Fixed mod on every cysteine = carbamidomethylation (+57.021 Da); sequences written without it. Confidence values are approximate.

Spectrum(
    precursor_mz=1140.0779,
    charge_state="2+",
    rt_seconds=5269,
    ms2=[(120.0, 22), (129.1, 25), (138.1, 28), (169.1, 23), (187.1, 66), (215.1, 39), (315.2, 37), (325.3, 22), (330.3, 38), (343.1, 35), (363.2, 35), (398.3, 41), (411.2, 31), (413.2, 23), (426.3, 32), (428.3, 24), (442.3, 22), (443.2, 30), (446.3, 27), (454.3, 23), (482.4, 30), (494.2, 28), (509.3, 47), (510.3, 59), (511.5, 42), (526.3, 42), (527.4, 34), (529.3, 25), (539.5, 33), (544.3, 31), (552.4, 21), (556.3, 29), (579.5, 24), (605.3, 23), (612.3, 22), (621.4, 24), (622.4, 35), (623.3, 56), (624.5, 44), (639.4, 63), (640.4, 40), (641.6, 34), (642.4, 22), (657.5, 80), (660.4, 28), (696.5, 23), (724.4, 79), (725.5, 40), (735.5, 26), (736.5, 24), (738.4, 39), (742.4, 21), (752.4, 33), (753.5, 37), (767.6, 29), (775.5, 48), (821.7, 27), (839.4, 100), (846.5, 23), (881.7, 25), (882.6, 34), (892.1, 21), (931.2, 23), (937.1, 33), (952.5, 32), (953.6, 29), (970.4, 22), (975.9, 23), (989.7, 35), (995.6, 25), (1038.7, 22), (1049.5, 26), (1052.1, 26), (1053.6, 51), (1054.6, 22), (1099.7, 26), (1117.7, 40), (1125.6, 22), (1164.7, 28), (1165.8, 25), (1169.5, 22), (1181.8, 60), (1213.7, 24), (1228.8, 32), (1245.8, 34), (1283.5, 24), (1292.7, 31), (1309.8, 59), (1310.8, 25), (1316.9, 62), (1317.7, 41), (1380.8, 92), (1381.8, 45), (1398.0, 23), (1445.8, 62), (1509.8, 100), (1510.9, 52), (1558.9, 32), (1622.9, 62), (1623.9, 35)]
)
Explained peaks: y3 +SEK = 363.2; y4 +M(+15.99) = 510.3; y5 +L = 623.3; y6 +T = 724.4; y7 +D = 839.4; y8 +I = 952.5; y9 +T = 1053.6; y10 +Q = 1181.8; y11 +Q = 1309.8; y12 +A = 1380.8; y13 +E = 1509.8; y14 +L = 1622.9; b5 = 544.3; b6 +L = 657.5; y5-H2O = 605.3; y10-NH3 = 1164.7; b3-H2O = 325.3; b4-NH3 = 413.2; b5-H2O = 526.3; b6-H2O = 639.4; b7-H2O = 752.4; b7-NH3 = 753.5; a2 = 187.1; y6 isotope = 725.5; y9 isotope = 1054.6; y10-NH3 isotope = 1165.8; y12 isotope = 1381.8; y13 isotope = 1510.9; y14 isotope = 1623.9
Best match: TLQSNLLEAQQTIDTLM(+15.99)SEK
Posterior probability: 99%
Close rivals: none close
Modifications: oxidation on M17
Monoisotopic mass: 2278.1362 Da
Precursor mass error: +2.2 ppm
Bond coverage: 13 of 19
Protein match: PH domain-containing protein (TGME49_208340, S8GKP6)
Precursor neutral mass: 2278.141 Da
Order not fixed by the main ion series: T1-N5, S18-K20

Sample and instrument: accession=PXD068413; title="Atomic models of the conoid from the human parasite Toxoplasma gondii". The sample under study is from Toxoplasma gondii. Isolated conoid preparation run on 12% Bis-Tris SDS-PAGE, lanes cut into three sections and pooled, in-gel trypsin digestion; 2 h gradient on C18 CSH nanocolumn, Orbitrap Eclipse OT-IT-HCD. Proteolysis was carried out with trypsin. Acquired on Orbitrap Eclipse. Expect fragment mass errors of up to 0.5 m/z.